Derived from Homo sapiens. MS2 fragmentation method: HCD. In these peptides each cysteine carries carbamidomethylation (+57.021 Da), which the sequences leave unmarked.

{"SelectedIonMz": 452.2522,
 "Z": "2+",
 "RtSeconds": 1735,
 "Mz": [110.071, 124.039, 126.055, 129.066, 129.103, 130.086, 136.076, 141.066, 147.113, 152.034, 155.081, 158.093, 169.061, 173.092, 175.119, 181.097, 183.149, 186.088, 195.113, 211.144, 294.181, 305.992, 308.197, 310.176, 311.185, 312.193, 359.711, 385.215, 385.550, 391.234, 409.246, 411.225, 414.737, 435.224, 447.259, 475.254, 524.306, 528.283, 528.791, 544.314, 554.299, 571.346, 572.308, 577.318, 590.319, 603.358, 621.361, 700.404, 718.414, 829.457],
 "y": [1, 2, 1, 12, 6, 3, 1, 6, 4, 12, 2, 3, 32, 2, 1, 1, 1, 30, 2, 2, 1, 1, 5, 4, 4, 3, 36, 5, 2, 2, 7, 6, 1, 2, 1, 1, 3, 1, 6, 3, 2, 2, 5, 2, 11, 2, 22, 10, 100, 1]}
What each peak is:
* 147.113 = y1 +K
* 310.176 = y2 +Y
* 411.225 = y3 +T
* 524.306 = y4 +L
* 621.361 = y5 +P
* 311.185 = y5²⁺
* 718.414 = y6 +P
* 359.711 = y6²⁺
* 186.088 = b2 +GQ
* 129.103 = y1-H2O
* 130.086 = y1-NH3
* 700.404 = y6-H2O
* 414.737 = y7-H2O²⁺
* 169.061 = b2-NH3
* 158.093 = a2
* 183.149 = int. PL-CO
* 195.113 = int. PP
* 211.144 = int. PL
* 294.181 = int. PLT-H2O
* 308.197 = int. PPL
* 312.193 = int. PLT
* 409.246 = int. PPLT
* 475.254 = int. PLTY
* 572.308 = int. PPLTY
* 136.076 = imm(Y)
Candidates:
* GQPPLTYK, confident, 99%
Molecular formula: C42H66N10O12 | Calculated mass: 902.4862 Da | Share of listed intensity explained: 77% | Organism: Homo sapiens | Residues whose order the peaks leave open: G1-Q2